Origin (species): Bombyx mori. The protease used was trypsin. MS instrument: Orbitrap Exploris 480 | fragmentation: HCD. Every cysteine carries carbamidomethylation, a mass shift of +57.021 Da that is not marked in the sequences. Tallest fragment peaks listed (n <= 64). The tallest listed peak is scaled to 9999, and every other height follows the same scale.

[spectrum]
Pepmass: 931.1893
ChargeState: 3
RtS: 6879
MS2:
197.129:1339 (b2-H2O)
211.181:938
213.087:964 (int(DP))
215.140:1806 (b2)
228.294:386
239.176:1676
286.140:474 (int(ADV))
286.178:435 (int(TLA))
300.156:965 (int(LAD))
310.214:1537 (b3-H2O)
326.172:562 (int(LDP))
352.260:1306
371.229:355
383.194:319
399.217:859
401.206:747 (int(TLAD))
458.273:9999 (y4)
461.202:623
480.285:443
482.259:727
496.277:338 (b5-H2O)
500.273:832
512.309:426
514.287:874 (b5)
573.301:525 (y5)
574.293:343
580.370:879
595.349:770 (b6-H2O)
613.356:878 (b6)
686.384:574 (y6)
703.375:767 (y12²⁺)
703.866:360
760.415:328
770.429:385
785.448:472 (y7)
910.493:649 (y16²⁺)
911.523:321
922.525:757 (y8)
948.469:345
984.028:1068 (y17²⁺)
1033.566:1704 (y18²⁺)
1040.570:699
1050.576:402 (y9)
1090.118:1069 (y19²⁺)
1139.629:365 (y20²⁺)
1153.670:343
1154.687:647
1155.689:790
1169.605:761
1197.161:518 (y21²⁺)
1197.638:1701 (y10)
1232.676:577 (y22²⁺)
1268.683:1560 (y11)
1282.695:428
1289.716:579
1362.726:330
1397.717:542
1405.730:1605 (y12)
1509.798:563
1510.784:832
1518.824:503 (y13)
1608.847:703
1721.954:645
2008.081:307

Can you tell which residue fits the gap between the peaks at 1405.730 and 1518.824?
Between the peaks lies a gap of 113.094, matching leucine or isoleucine (L/I), for which the residue mass is 113.084.

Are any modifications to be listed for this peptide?
No modification to report.

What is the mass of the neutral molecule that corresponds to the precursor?
It is 2790.546 Da, since (m/z − 1.00728) × 3 gives that value.

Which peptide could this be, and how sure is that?
ITLADVIVFSTLLHAFQHVLDPSVR (0.99)